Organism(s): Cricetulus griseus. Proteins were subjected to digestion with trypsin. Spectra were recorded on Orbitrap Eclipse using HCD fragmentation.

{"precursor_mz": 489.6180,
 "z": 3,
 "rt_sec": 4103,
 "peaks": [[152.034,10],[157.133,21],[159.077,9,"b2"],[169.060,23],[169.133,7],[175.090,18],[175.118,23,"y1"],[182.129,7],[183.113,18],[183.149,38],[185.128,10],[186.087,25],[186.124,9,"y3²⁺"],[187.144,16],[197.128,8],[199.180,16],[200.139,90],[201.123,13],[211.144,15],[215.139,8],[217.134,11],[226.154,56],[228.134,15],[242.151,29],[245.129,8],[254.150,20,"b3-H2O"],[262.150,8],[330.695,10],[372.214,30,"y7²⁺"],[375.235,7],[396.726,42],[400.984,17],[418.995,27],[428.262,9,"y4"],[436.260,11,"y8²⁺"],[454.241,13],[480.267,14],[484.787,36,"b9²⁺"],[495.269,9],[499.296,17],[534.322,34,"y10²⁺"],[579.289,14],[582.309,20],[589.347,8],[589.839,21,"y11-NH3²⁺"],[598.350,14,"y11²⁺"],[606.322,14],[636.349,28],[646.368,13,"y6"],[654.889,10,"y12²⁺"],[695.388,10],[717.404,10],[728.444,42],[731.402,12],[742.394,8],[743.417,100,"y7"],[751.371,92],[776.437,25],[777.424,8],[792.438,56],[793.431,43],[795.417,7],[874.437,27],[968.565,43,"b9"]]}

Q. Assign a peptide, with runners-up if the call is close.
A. GTLQVPKPFAGPVR, 99%

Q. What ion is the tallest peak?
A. The ion at m/z 743.417 is y7, corresponding to the last 7 residues (PFAGPVR), charge 1+.

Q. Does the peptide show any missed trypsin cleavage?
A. Missed cleavages: none.